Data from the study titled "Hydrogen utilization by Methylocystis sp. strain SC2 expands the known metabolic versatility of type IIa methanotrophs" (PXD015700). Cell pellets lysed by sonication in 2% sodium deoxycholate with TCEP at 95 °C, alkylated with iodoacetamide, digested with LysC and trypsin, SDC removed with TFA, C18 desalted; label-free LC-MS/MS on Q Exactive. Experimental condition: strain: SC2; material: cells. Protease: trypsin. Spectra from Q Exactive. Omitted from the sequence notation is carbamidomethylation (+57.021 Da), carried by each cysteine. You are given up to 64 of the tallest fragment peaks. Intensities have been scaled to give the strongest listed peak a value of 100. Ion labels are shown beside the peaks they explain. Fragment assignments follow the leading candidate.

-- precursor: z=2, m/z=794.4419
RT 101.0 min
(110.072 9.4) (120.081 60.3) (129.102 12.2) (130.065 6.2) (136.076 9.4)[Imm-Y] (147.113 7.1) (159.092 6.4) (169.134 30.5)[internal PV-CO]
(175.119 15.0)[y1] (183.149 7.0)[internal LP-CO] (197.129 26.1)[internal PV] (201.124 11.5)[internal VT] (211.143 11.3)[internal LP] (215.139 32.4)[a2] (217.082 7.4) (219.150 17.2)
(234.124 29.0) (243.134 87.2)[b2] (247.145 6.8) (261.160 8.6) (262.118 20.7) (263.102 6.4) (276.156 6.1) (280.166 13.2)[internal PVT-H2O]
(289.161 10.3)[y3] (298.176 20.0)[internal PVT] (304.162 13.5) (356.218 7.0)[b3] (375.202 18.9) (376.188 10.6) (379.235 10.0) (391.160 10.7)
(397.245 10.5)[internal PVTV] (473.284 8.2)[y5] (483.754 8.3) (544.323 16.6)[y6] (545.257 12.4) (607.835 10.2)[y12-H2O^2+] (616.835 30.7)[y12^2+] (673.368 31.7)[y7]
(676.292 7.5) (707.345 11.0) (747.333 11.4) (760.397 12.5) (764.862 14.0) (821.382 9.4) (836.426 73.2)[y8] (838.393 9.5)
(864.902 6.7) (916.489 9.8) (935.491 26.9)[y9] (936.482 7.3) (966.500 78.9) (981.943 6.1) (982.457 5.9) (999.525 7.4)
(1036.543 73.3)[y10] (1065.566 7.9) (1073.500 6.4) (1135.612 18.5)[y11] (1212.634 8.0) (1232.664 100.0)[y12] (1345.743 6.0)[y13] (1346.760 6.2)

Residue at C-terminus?
Arginine, written R.

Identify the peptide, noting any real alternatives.
LELPVTVYEAALGGR 99%

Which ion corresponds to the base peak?
The peak at m/z 1232.664 is assigned to y12, which represents the last 12 residues (PVTVYEAALGGR), charge 1+.

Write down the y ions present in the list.
y1, y3, y5, y6, y7, y8, y9, y10, y11, y12 and y13.

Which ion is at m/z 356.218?
At m/z 356.218: b3, corresponding to the first 3 residues (LEL), charge 1+.